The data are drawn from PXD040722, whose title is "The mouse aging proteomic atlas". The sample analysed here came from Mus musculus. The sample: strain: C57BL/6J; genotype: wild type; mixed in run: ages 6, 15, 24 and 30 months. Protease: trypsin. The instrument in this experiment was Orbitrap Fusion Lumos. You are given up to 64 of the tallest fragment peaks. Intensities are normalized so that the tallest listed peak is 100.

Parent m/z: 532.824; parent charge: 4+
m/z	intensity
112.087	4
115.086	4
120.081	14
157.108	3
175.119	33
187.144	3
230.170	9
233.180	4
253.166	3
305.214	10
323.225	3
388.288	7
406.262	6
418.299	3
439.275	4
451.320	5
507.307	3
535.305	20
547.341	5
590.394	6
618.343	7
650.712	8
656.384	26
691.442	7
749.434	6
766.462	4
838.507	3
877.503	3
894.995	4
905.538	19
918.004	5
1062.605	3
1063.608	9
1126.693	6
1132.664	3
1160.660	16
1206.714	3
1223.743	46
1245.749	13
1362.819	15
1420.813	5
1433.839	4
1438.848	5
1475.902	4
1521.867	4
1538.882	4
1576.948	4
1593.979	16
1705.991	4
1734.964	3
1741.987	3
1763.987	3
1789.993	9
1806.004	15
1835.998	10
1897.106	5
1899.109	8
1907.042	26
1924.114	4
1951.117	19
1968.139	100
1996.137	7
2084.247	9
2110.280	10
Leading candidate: [TMTpro]-TETIRPASIFTK[TMTpro]R
Confidence in the match: very strong
Next best: nothing close
Modified residues: a TMTpro tag on the N-terminus and a TMTpro tag on K12
Chemical formula: C83[13C]14H164N22[15N]4O26
Calculated mass: 2127.2661 Da
Bonds covered: 9 of 12
Protein: Carnitine O-palmitoyltransferase 2, mitochondrial (Cpt2, P52825)
Species: Mus musculus
Observed mass: 2127.267 Da
Fragment annotation:
* 1223.743 = y_8
* 175.119 = y_1
* 535.305 = b_2
* 905.538 = b_5
* 1160.660 = b_8
* 1593.979 = y_11
* 1362.819 = y_9-NH3
* 120.081 = imm F
* 305.214 = tag ion
* 618.343 = b_3-H2O
* 691.442 = y_3-NH3
* 590.394 = y_2-NH3
* 749.434 = b_4
* 406.262 = b_1
* 1126.693 = y_7
* 1420.813 = b_10
* 1475.902 = y_10-NH3
* 112.087 = imm R-NH3
* 1705.991 = y_12-NH3
* 1521.867 = b_11
* 1576.948 = y_11-NH3
* 1132.664 = a_8
* 838.507 = y_4-NH3
* 157.108 = y_1-H2O
* 507.307 = a_2
* 1206.714 = y_8-NH3